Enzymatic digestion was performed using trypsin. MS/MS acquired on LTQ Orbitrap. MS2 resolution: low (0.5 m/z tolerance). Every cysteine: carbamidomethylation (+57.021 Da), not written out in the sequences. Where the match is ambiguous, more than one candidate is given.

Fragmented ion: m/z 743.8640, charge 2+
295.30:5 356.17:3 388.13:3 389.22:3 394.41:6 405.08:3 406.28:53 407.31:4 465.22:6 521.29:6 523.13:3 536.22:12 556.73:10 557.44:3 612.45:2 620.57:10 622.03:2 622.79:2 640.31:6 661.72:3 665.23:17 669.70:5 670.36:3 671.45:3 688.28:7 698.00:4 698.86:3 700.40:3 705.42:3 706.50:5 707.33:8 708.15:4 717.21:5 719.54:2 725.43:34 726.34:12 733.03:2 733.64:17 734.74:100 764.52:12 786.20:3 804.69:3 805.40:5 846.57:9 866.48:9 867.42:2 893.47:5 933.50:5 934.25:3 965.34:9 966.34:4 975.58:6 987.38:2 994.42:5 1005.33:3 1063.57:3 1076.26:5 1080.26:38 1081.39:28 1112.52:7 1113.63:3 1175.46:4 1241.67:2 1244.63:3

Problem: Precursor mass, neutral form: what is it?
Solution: (m/z − 1.00728) × 2 = 1485.713 Da.

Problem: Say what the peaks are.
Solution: y2 +NR[Label:13C(6)] at 295.30, y5 +AAV at 536.22, y6 +E at 665.23, y7 +V at 764.52, y8 +E at 893.47, y11 +YST at 1244.63, b3 +QNY at 406.28, y10-H2O at 1063.57, b3-H2O at 388.13, b7-NH3 at 805.40, b8-NH3 at 934.25, b9-NH3 at 1005.33, b11-NH3 at 1175.46, precursor-H2O++ at 734.74, b3 13C at 407.31

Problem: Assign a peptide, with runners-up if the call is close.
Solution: QNYSTEVEAAVNR[Label:13C(6)]
Estimated confidence: 0.99

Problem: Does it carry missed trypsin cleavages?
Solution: No missed cleavages.